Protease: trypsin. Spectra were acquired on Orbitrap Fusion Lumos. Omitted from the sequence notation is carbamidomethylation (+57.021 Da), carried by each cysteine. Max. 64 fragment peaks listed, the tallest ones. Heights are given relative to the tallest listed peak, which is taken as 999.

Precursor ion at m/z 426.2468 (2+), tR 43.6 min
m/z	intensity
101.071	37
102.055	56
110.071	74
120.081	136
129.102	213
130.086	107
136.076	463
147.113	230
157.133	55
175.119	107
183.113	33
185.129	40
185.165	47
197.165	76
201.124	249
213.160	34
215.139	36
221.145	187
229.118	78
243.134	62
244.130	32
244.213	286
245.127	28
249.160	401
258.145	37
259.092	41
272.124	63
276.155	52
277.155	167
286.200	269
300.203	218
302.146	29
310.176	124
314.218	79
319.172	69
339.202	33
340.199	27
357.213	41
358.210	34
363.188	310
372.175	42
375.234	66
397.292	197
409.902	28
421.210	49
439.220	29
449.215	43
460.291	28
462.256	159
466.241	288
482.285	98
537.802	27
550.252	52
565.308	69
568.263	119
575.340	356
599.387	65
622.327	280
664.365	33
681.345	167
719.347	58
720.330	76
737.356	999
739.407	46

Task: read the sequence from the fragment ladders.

Taking the precursor at m/z 426.2468 with its charge of 2+, we get a neutral mass of 850.479 Da.

Beginning at water plus a proton (19.018), read the y ions from the C-terminus:
y1 147.113: +128.095 = K
y2 276.155: +129.042 = E
y3 363.188: +87.033 = S
y4 462.256: +99.068 = V
y5 575.340: +113.084 = L/I
Last y -> MH+ (whole peptide): 276.15 = possibly L/I + Y

These singly charged ions give only part of the sequence: <276.15>LVSEK. Read L as L or I.

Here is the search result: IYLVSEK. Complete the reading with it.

276.15 = IY (calculated 276.147)
The peptide's calculated mass is 850.480 Da.

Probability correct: 99%
Fragment annotation: imm. E 102.055 | y1-H2O 129.102 | y1-NH3 130.086 | imm. Y 136.076 | y1 147.113 | a2 249.160 | y2-H2O 258.145 | y2 276.155 | b2 277.155 | y3 363.188 | y4 462.256 | y5 575.340